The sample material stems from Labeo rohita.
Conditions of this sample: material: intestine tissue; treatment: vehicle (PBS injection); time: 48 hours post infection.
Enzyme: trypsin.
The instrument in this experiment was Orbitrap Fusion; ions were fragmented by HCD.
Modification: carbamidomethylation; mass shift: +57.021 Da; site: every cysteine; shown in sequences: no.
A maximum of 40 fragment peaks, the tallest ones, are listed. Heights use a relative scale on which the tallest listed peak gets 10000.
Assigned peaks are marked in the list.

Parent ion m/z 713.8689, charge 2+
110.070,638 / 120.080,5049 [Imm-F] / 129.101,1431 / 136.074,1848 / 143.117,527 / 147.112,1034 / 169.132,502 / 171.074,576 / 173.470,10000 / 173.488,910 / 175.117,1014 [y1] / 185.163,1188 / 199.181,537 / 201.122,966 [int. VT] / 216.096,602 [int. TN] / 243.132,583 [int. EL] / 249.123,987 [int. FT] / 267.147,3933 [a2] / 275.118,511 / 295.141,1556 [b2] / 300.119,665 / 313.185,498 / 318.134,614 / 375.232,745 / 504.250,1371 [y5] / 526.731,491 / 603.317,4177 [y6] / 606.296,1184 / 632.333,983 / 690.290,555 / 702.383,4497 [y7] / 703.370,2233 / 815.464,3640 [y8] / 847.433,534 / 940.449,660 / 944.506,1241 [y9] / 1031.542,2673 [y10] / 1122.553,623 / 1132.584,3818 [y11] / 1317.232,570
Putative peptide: FFTSELVVTNGGR - 99%
PTMs: none; Elemental formula: C64H99N17O20; Error: -1.4 ppm; Matched intensity: 55%; Cleavages seen: 8 of 12; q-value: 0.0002; Source protein: Vitelline membrane outer layer 1-like protein (ROHU_009580, A0A498M278); Order not shown by the fragments: T9-G12